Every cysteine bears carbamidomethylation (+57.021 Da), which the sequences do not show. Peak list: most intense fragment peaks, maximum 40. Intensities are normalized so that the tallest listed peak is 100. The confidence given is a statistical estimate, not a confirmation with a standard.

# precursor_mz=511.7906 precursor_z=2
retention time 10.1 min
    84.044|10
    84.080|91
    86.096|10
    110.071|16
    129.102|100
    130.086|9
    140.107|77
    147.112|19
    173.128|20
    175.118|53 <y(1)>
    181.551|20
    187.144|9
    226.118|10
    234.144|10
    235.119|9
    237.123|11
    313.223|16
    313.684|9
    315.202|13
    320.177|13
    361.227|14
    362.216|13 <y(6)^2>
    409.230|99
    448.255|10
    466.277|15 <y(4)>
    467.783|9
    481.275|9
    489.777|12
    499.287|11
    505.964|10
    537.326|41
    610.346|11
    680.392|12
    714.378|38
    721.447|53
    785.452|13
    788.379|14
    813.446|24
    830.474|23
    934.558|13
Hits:
#1 K[Propionyl]DRTPPPR, 35%
#2 other, 65%
Observed mass: 1021.567 Da

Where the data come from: Species listed for the study: Escherichia coli and Homo sapiens. Experimental condition: strain: A549; material: cells; treatment: 4% formaldehyde fixation; dose: 1 mM labeling reagent; time: 30 min labeling; medium: Ham's F-12K with 10% FBS. Digest: trypsin. Spectra from Orbitrap Eclipse, fragmentation method HCD.